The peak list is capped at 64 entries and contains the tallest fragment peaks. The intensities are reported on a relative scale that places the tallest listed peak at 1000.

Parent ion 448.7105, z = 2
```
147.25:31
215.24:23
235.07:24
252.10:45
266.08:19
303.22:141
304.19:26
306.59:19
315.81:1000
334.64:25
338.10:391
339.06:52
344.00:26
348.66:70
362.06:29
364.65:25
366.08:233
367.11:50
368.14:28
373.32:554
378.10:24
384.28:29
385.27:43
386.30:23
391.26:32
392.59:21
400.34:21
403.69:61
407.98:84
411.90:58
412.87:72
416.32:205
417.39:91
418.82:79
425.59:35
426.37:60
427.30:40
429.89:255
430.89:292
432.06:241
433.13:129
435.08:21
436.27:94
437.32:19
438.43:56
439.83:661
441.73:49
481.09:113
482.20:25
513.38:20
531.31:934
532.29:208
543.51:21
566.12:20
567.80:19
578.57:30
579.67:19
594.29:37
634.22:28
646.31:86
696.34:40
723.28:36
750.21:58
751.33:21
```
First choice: VTDGPS[Phospho]IK
Match confidence: 25%
Alternatives: VT[Phospho]DGPSIK, 15%
Measured neutral mass: 895.406 Da
Labelled peaks, taking the likeliest candidate:
m/z 315.81: b3
m/z 373.32: b4
m/z 439.83: prec-H2O^2
m/z 696.34: y6
m/z 750.21: b7
m/z 751.33: b7 13C

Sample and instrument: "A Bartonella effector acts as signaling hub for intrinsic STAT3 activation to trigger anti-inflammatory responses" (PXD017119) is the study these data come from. Sample source (organism): Mus musculus. Sample details: strain: JAWS II; extract: TiO2 phosphopeptide enrichment. Data were collected on LTQ Orbitrap Elite. The fragment scans are low resolution (about ±0.5 m/z).